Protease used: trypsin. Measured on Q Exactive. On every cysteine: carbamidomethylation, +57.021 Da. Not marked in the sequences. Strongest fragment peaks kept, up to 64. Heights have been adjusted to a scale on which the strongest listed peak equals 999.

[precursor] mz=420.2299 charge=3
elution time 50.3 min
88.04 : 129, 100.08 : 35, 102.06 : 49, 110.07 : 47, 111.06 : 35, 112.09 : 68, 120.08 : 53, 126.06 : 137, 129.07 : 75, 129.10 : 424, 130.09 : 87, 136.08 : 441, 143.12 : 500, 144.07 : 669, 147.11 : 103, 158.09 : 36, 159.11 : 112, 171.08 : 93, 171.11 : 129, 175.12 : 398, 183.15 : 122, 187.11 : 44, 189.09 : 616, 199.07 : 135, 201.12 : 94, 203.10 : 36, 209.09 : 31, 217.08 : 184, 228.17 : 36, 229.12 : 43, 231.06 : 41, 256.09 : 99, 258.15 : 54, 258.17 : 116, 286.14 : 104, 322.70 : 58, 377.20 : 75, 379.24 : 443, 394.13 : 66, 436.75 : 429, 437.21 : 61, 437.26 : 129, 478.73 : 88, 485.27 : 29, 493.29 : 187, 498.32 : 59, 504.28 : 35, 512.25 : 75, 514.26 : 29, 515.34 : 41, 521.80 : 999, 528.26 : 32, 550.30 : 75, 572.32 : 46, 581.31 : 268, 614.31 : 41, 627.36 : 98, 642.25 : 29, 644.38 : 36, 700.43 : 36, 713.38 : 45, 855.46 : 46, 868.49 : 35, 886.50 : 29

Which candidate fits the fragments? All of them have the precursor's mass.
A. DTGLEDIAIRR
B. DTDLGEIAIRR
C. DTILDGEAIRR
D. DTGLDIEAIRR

D; DTGLDIEAIRR.

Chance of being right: 0.99
Marked peaks:
521.80,y9(2+)
189.09,a2
143.12,internal GL-CO
379.24,y6(2+)
436.75,y7(2+)
175.12,y1
493.29,y8(2+)
217.08,b2
199.07,b2-H2O
171.11,internal GL
88.04,a1
258.17,y4(2+)
286.14,internal GLD
256.09,b3-H2O
627.36,y5-NH3
201.12,internal LD-CO
112.09,imm R-NH3
498.32,y4-NH3
322.70,y5(2+)
102.06,imm E
572.32,y10(2+)
229.12,internal LD
515.34,y4
644.38,y5
158.09,y1-NH3